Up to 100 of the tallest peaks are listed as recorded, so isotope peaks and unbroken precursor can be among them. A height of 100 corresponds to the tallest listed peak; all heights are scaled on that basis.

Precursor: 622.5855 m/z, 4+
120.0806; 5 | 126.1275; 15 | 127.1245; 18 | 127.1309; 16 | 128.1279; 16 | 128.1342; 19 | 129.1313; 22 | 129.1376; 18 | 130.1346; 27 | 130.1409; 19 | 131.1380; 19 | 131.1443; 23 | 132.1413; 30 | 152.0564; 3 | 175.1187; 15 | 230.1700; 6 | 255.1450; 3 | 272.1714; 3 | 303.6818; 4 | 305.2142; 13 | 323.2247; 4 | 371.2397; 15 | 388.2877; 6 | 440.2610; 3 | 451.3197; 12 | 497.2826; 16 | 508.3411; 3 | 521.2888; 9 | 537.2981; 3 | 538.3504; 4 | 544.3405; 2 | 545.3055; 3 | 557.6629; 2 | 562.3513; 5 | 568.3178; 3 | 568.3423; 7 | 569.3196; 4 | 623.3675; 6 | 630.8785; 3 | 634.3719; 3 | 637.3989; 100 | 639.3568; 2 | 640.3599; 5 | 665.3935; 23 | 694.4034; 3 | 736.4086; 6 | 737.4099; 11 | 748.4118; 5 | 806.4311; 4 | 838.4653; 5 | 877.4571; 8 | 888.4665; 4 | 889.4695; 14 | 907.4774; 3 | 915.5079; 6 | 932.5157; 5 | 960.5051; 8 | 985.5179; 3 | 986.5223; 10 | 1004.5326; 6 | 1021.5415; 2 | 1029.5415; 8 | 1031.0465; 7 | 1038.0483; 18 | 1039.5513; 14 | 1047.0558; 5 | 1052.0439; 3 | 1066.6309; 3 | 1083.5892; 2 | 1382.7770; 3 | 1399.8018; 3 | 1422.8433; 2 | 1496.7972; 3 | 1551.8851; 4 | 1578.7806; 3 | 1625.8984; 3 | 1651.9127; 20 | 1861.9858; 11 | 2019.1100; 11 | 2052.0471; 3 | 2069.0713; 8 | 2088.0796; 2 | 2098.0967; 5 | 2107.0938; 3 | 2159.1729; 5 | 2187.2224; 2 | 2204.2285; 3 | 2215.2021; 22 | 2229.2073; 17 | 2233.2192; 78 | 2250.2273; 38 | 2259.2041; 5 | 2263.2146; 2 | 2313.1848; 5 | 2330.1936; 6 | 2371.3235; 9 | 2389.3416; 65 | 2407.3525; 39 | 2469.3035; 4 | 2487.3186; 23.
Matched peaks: 175.1187 (y_1 +R), 371.2397 (y_3 +PV), 521.2888 (b_2 +(tmtpro)-SE), 634.3719 (b_3 +L), 748.4118 (b_4 +N), 877.4571 (b_5 +E), 1422.8433 (b_7 +IK(tmtpro)), 1551.8851 (b_8 +E), 440.2610 (y_4-H3PO4), 838.4653 (y_7-H3PO4), 1399.8018 (y_9-H3PO4), 2019.1100 (b_12-H3PO4), 2487.3186 (precursor), 305.2142 (whole tag), 126.1275 (reporter ion), 127.1245 (reporter ion), 127.1309 (reporter ion), 128.1279 (reporter ion), 128.1342 (reporter ion), 129.1313 (reporter ion), 129.1376 (reporter ion), 130.1346 (reporter ion), 130.1409 (reporter ion), 131.1380 (reporter ion), 131.1443 (reporter ion), 132.1413 (reporter ion)
Best hit: (tmtpro)-SELNEIK(tmtpro)ENQRS(ph)PVR
Estimated confidence: fairly high
Chemical formula: C90[13C]14H178N27[15N]4O36P; Calculated monoisotopic mass: 2486.3139 Da; Source protein: Peptidyl-prolyl cis-trans isomerase G (Ppig, A2AR02); Taxon: Mus musculus; Order not fixed by the main ion series: S1-E2, I6-K7, N9-S12, P13-V14

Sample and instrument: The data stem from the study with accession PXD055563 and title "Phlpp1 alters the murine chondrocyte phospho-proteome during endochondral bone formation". Organism: Mus musculus. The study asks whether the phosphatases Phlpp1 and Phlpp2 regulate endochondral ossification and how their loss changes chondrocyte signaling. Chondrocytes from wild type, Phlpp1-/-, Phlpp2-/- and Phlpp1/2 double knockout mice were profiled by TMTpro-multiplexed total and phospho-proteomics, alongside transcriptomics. Sample details: material: chondrocytes; extract: phosphopeptide enriched (Fe-NTA); fraction: 08. Protease for the digest: trypsin. MS instrument: Orbitrap Fusion Lumos.